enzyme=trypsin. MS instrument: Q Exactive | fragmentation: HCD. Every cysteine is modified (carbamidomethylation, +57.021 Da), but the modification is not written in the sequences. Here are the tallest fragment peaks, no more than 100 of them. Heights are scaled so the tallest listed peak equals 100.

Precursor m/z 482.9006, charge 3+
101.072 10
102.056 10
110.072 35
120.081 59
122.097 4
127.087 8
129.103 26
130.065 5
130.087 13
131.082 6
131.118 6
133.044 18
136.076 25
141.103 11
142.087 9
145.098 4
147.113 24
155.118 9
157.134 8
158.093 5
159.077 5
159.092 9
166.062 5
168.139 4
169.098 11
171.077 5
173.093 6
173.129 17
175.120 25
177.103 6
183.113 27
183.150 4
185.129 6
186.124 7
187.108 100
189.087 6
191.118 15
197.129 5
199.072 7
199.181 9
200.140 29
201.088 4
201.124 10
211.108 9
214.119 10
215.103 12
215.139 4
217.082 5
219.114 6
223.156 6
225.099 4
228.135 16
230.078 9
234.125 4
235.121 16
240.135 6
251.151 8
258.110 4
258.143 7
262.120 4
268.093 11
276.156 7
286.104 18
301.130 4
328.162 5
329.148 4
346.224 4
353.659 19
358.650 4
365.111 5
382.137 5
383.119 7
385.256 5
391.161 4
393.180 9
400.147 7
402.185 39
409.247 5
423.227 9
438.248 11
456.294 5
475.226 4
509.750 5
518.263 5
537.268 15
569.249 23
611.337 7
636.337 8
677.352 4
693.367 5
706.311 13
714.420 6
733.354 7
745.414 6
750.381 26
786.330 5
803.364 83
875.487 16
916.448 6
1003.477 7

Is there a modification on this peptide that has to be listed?
No modification to report.

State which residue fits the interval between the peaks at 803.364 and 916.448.
Gap of 113.084 observed, consistent with residue mass 113.084 for leucine or isoleucine (L/I).

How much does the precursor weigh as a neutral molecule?
1445.680 Da, the result of (m/z minus 1.00728) times 3.

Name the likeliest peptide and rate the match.
LNDTSLPHSCFR (prob. 0.99)

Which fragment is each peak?
110.072 (imm(H)); 120.081 (imm(F)); 133.044 (imm(C(cam))); 158.093 (y1-NH3); 175.120 (y1); 200.140 (a2); 211.108 (b2-NH3); 228.135 (b2); 353.659 (y5²⁺); 393.180 (y6-H2O²⁺); 402.185 (y6²⁺); 569.249 (y4); 706.311 (y5); 786.330 (y6-NH3); 803.364 (y6); 916.448 (y7); 1003.477 (y8)

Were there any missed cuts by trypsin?
None were missed.

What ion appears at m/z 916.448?
Peak at m/z 916.448, assigned y7: the last 7 residues (LPHSCFR), charge 1+.

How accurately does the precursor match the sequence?
Theoretical m/z = 482.8980, thus error = +5.4 ppm.

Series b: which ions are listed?
b2.